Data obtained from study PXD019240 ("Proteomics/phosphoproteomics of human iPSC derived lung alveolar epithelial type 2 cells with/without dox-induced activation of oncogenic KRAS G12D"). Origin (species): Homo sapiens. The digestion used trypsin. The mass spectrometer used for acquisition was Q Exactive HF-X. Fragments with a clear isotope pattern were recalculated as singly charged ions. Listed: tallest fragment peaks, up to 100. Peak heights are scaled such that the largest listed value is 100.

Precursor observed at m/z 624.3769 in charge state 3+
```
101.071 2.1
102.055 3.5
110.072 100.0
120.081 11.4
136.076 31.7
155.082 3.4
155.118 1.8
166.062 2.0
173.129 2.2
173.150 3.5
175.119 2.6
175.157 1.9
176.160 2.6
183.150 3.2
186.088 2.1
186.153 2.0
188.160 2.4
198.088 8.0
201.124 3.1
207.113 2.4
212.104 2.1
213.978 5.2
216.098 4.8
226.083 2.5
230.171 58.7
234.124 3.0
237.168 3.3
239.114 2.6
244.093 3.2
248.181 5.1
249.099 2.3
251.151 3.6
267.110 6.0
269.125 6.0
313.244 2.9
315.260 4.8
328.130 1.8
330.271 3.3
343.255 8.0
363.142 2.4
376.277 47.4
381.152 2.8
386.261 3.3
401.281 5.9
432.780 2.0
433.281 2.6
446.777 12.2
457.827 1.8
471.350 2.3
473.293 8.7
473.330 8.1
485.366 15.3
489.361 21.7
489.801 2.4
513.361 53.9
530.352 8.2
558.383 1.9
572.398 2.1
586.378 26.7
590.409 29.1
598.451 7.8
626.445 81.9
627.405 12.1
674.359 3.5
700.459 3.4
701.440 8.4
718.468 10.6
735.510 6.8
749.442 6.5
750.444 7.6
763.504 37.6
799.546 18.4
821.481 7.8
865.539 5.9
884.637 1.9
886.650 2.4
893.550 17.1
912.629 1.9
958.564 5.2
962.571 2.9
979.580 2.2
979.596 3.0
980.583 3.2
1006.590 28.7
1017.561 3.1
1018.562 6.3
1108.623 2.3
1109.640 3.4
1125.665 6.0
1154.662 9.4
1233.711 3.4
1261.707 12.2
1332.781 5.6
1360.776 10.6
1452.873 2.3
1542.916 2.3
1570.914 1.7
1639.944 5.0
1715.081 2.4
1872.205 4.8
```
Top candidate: [TMT6plex]-IGILHENFQTLK[TMT6plex] 99%
Calculated monoisotopic mass: 1870.1082 Da | Cleavages seen: 10 of 11 | Protein match: Cytoplasmic dynein 1 light intermediate chain 1 (DYNC1LI1, Q9Y6G9) | Stretches of unproven order: G2-I3
Peak identities:
* 376.277 = y1+
* 489.361 = y2+
* 590.409 = y3+
* 718.468 = y4+
* 865.539 = y5+
* 979.580 = y6+
* 1108.623 = y7+
* 343.255 = b1+
* 513.361 = b3+
* 626.445 = b4+
* 763.504 = b5+
* 446.777 = b6++
* 1006.590 = b7+
* 471.350 = y2-H2O+
* 572.398 = y3-H2O+
* 700.459 = y4-H2O+
* 701.440 = y4-NH3+
* 315.260 = a1+
* 485.366 = a3+
* 598.451 = a4+
* 735.510 = a5+
* 216.098 = int(EN-CO)
* 226.083 = int(EN-H2O)
* 239.114 = int(HE-CO)
* 244.093 = int(EN)
* 249.099 = int(HE-H2O)
* 251.151 = int(LH)
* 267.110 = int(HE)
* 363.142 = int(HEN-H2O)
* 381.152 = int(HEN)
* 101.071 = immonium Q
* 102.055 = immonium E
* 110.072 = immonium H
* 120.081 = immonium F
* 230.171 = whole tag